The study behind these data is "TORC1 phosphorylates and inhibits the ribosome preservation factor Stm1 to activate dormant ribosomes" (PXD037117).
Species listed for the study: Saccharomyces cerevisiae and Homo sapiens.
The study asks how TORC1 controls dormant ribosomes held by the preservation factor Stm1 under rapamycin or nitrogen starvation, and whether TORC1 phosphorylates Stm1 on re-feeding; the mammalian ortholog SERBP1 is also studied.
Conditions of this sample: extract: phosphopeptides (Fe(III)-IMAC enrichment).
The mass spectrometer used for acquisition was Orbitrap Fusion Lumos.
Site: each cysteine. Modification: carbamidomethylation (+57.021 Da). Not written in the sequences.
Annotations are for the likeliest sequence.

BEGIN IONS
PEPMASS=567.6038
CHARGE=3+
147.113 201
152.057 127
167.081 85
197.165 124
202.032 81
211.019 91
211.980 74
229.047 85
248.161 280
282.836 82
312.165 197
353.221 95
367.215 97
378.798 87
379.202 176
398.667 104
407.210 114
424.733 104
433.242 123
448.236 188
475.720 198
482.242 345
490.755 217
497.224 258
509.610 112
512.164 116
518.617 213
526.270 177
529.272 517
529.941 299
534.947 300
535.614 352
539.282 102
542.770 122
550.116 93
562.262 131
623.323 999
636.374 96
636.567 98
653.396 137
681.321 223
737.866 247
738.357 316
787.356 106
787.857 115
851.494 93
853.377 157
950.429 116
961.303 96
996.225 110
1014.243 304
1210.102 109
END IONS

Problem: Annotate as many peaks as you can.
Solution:
  147.113 y1
  248.161 y2
  312.165 y5^2+
  379.202 y3
  433.242 b8-H3PO4^2+
  475.720 y8^2+
  490.755 b9-H3PO4^2+
  526.270 y4
  534.947 prec-H3PO4^3+
  539.282 b10-H3PO4^2+
  623.323 y5
  653.396 b6-H3PO4
  681.321 y12-H3PO4^2+
  737.866 y13-H3PO4^2+
  738.357 y6
  853.377 y7
  950.429 y8

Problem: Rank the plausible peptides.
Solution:
  KIKVDS[Phospho]PDDPFMTK - confident

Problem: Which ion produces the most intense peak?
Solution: The m/z 623.323 peak is y5, meaning the last 5 residues (PFMTK), charge 1+.

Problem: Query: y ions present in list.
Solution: y1, y2, y3, y4, y5, y6, y7 and y8.

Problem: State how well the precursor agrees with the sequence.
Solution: Taking 567.6037 as the calculated m/z, the error equals +0.2 ppm.

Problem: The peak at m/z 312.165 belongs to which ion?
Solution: m/z 312.165 is labelled y5^2+, which refers to the last 5 residues (PFMTK), charge 2+.